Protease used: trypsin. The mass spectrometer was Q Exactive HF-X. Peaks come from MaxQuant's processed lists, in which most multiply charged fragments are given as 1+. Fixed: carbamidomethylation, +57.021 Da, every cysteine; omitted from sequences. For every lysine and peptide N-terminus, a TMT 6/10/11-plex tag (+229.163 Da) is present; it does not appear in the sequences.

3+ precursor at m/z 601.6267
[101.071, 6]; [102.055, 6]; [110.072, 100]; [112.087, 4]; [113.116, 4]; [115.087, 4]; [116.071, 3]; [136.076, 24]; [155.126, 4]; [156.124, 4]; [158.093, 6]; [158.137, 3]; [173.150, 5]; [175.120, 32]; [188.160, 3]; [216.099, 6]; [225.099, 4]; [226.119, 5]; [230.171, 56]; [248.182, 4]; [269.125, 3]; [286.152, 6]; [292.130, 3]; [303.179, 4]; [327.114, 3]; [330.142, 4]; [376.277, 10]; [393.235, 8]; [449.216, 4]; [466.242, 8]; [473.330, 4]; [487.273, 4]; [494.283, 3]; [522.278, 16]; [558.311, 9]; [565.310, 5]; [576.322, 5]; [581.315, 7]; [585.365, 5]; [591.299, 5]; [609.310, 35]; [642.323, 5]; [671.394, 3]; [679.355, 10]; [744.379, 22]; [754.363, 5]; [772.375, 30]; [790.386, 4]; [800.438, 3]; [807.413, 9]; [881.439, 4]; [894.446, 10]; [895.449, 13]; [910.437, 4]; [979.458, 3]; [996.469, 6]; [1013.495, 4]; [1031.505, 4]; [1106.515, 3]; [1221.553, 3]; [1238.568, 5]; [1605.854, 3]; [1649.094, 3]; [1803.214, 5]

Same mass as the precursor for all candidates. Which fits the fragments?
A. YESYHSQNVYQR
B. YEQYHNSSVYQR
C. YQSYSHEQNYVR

Choice A, YESYHSQNVYQR. Matching b and y ions: 14 for A, 7 for B and 3 for C.

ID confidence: secure
Peaks accounted for: 110.072 = H immonium, 230.171 = cleaved tag, 609.310 = b3+, 175.120 = y1+, 772.375 = b4+, 136.076 = Y immonium, 744.379 = a4+, 522.278 = b2+, 894.446 = y7+, 679.355 = y5+, 807.413 = y6+, 393.235 = b1+, 466.242 = y3+, 581.315 = a3+, 996.469 = b6+, 101.071 = Q immonium, 102.055 = E immonium, 216.099 = internal SQ, 286.152 = y2-NH3+, 158.093 = y1-NH3+, 591.299 = b3-H2O+, 754.363 = b4-H2O+, 1238.568 = b8+, 565.310 = y4+, 1013.495 = y8-H2O+, 449.216 = y3-NH3+, 790.386 = y6-NH3+, 1031.505 = y8+, 112.087 = R-NH3 immonium, 330.142 = internal SQN, 303.179 = y2+, 225.099 = internal HS, 1221.553 = b8-NH3+, 292.130 = internal YQ, 1106.515 = b7-H2O+, 494.283 = a2+